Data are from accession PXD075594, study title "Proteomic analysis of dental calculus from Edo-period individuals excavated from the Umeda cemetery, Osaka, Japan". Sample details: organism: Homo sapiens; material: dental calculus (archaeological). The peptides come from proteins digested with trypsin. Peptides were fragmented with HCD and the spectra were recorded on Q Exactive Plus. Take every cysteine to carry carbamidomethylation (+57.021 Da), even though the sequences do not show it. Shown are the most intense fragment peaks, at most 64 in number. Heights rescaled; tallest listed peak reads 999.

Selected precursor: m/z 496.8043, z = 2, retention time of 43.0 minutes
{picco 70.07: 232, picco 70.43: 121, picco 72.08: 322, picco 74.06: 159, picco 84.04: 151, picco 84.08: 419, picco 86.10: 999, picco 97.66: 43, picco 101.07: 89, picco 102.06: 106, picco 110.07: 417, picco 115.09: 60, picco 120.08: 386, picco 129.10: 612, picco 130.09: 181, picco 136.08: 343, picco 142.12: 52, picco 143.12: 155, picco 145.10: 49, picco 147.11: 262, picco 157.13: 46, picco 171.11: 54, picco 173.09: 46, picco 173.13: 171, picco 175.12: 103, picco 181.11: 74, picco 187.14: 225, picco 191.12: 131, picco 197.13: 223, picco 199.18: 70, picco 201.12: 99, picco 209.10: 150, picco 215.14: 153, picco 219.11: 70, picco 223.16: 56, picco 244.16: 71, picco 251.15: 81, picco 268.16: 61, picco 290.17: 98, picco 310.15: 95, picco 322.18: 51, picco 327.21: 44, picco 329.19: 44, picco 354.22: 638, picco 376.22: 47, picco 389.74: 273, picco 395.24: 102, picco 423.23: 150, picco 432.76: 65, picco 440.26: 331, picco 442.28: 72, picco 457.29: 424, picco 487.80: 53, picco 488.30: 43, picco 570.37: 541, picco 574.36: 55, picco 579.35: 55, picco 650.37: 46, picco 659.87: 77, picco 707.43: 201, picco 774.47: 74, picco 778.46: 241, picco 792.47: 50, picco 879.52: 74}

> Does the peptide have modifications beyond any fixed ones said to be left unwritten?
Nope.

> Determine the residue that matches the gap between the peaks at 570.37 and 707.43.
The gap is 137.06, which matches histidine (H), residue mass 137.06.

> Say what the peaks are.
mz,ion
147.11,y1 +K
244.16,y2 +P
457.29,y4 +GR
570.37,y5 +L
707.43,y6 +H
354.22,y6(2+)
778.46,y7 +A
389.74,y7(2+)
879.52,y8 +T
440.26,y8(2+)
215.14,b2 +IT
423.23,b4 +AH
129.10,y1-H2O
130.09,y1-NH3
197.13,b2-H2O
268.16,b3-H2O
187.14,a2
395.24,a4
487.80,precursor-H2O(2+)
143.12,int. LG-CO
145.10,int. TA-CO
171.11,int. LG
173.09,int. TA
181.11,int. AH-CO
209.10,int. AH
223.16,int. HL-CO
251.15,int. HL
310.15,int. TAH
322.18,int. AHL
327.21,int. LGR
70.07,P immonium
74.06,T immonium
84.08,K-NH3 immonium
86.10,L/I immonium
110.07,H immonium

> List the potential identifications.
ITAHLGRPK
Posterior probability: 99%

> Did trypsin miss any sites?
Missed sites: 0.

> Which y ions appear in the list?
y1, y2, y4, y5, y6, y7 and y8.

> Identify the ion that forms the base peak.
The ion observed at m/z 86.10 is L/I immonium. It represents the immonium ion of leucine or isoleucine.